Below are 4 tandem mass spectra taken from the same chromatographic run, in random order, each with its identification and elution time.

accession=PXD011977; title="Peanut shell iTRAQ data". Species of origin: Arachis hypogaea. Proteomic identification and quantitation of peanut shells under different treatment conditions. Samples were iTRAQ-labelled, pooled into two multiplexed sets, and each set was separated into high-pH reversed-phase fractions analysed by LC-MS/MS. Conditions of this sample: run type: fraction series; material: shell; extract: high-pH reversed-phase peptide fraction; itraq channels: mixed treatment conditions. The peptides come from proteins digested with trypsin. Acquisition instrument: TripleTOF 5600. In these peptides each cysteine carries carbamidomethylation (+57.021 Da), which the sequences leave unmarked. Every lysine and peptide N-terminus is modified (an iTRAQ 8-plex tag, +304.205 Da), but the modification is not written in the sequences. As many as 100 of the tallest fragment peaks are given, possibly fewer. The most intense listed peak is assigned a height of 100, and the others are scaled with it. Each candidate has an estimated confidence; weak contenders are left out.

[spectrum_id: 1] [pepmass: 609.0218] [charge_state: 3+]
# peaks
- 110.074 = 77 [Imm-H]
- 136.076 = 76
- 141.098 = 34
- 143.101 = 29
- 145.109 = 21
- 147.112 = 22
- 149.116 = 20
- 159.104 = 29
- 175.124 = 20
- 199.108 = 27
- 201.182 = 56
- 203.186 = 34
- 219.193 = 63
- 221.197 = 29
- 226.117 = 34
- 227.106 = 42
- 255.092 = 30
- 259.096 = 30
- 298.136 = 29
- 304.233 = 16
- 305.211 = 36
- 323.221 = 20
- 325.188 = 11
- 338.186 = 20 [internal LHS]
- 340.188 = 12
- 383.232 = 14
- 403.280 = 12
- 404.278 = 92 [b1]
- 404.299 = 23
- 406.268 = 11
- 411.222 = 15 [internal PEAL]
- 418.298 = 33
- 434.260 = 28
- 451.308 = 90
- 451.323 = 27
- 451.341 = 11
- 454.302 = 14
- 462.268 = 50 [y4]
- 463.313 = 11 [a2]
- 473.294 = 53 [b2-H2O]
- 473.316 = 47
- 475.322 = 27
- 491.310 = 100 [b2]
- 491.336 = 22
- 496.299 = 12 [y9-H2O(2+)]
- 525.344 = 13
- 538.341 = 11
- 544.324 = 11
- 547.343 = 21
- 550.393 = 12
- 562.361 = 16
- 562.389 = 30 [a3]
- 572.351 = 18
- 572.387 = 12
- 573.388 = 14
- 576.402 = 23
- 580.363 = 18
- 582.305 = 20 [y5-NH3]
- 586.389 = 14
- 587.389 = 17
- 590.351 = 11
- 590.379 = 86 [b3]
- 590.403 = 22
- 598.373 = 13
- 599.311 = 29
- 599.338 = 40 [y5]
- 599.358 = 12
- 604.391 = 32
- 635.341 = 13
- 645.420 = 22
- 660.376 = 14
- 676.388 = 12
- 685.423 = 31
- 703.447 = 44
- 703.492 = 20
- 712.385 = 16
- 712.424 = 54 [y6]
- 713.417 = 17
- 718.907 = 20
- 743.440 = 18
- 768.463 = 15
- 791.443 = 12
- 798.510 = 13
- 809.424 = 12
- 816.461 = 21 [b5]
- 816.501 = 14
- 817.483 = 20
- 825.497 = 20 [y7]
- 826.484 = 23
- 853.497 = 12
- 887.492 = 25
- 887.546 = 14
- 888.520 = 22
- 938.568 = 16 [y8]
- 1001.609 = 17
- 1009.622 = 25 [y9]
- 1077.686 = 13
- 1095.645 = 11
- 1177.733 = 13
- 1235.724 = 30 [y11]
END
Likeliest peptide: VSVPEALLLHSLSR, 0.99
tR = 41.5 min

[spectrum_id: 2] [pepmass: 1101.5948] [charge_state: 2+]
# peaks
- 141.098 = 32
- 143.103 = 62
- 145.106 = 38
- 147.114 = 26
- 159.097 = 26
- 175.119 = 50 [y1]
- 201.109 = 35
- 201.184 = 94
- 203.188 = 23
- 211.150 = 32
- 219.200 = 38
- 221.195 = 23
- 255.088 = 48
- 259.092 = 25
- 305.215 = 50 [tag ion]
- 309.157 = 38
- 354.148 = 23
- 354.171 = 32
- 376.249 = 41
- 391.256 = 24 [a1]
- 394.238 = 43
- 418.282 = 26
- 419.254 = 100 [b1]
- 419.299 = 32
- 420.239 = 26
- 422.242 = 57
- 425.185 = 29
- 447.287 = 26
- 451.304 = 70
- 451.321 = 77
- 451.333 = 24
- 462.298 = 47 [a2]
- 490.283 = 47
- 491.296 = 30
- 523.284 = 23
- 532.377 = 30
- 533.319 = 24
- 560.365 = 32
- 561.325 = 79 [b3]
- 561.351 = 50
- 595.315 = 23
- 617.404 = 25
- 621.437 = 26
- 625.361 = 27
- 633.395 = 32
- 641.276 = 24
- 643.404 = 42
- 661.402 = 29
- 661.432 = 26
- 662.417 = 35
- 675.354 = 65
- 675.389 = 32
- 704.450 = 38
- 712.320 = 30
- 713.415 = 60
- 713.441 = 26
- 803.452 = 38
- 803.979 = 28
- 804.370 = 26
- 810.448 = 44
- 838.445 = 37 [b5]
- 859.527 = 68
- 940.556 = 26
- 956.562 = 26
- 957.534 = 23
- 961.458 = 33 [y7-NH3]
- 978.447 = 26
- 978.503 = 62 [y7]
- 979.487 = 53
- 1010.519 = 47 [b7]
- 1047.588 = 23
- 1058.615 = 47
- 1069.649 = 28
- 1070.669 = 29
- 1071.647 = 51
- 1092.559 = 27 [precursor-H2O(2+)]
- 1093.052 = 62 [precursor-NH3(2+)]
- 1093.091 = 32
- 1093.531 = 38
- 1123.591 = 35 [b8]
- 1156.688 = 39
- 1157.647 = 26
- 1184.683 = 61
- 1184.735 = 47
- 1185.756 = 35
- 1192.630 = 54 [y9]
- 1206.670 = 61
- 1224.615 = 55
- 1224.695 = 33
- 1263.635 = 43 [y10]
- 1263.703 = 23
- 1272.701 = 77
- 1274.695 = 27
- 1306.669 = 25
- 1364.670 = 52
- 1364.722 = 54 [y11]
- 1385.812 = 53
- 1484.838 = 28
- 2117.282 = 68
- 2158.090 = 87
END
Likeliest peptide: NAANYTALTPMWFLER, 0.99
tR = 53.3 min

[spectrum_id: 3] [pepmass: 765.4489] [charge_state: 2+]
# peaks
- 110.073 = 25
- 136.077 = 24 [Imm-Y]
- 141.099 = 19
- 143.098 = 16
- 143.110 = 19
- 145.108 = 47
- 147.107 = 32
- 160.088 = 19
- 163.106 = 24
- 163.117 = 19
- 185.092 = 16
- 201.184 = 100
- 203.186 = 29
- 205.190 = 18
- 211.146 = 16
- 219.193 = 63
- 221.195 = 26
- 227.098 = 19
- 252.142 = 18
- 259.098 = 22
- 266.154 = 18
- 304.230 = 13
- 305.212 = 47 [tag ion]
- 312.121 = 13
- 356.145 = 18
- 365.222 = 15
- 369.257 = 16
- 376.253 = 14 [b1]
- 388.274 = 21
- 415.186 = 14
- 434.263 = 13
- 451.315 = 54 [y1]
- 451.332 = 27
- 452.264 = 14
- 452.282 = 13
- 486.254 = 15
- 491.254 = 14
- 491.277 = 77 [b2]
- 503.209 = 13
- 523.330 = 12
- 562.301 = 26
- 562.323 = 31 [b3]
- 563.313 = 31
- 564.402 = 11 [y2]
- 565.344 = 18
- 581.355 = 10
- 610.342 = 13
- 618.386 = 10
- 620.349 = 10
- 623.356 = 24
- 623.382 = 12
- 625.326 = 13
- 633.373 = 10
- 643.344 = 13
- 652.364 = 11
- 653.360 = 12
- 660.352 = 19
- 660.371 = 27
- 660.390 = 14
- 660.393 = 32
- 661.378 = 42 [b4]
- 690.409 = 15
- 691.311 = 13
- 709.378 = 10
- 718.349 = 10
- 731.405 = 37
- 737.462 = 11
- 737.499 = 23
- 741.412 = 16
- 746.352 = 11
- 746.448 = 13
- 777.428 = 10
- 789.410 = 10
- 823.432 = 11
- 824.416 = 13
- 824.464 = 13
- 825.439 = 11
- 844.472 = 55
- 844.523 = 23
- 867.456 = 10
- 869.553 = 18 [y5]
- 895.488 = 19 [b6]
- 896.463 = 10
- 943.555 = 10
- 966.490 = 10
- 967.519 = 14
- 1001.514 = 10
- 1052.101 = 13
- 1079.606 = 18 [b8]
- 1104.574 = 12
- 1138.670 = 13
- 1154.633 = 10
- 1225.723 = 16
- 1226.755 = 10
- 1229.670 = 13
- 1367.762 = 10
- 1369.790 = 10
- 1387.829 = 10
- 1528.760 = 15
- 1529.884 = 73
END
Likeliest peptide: ADAVYAALK, 0.99
tR = 25.4 min

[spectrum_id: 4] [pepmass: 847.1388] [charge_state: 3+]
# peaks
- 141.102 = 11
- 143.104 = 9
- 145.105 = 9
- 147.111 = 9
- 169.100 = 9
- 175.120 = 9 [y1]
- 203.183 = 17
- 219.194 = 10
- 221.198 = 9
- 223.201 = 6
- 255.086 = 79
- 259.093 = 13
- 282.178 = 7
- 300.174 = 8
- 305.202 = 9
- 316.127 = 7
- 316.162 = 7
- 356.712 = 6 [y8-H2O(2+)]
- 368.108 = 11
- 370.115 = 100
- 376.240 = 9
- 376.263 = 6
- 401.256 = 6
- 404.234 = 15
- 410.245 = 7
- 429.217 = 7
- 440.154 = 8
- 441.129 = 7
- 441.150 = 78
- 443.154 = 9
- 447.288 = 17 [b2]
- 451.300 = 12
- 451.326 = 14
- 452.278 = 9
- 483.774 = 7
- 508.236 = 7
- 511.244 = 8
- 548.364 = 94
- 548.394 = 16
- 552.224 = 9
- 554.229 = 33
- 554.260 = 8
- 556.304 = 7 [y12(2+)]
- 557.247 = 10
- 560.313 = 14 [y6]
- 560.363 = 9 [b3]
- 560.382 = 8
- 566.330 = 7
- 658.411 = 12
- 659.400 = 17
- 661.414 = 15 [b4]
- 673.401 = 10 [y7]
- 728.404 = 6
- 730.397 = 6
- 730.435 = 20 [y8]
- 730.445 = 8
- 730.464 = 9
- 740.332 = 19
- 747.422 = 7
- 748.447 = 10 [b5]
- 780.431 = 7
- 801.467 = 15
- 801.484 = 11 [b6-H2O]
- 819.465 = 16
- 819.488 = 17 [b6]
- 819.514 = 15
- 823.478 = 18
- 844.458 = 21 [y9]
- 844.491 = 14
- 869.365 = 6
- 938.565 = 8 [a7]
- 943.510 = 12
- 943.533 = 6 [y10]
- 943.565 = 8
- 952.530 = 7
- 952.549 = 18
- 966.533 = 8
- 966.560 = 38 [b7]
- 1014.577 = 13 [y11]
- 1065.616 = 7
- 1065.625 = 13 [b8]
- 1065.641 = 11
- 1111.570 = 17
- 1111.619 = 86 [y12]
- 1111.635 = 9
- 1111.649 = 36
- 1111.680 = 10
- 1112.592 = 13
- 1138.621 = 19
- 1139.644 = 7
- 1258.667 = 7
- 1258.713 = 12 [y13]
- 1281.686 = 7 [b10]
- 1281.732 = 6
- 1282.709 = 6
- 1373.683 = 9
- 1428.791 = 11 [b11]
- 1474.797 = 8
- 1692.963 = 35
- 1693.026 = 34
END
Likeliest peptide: AALTSAFVTDFPAVNGLGVSAAR, 0.99
tR = 51.7 min